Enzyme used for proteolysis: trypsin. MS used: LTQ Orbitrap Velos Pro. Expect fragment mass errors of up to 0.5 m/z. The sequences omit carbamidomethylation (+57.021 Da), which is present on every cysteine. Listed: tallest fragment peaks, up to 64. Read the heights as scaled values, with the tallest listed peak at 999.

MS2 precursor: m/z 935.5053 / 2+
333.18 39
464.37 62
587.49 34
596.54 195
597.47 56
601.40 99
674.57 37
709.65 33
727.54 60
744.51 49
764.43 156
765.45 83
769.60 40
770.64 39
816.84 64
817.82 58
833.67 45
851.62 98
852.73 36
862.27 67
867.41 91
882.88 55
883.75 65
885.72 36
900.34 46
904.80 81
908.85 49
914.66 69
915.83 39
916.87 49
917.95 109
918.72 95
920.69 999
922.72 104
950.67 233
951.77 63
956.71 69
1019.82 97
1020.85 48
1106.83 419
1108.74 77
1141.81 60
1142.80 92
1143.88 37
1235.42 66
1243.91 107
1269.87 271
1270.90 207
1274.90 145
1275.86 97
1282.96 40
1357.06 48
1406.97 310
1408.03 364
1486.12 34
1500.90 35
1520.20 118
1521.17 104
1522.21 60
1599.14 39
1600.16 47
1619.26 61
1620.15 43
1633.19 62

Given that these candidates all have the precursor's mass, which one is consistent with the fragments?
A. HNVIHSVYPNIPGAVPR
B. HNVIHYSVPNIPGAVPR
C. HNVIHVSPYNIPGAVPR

Option B. Tally of matched b and y ions: 13 for A, 17 for B and 11 for C.

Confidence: 99%
Assigned peaks: b4 (464.37) | y6 (596.54) | y6 M+1 (597.47) | b5 (601.40) | y7 (709.65) | b6 (764.43) | b6 M+1 (765.45) | b7-18 (833.67) | b7 (851.62) | b7 M+1 (852.73) | y16^2 (867.41) | y9 (920.69) | a8 (922.72) | b8 (950.67) | b8 M+1 (951.77) | y10 (1019.82) | y10 M+1 (1020.85) | y11 (1106.83) | y12 (1269.87) | y12 M+1 (1270.90) | b11 (1274.90) | b11 M+1 (1275.86) | y13 (1406.97) | y14 (1520.20) | y14 M+1 (1521.17) | b15 (1599.14) | b15 M+1 (1600.16)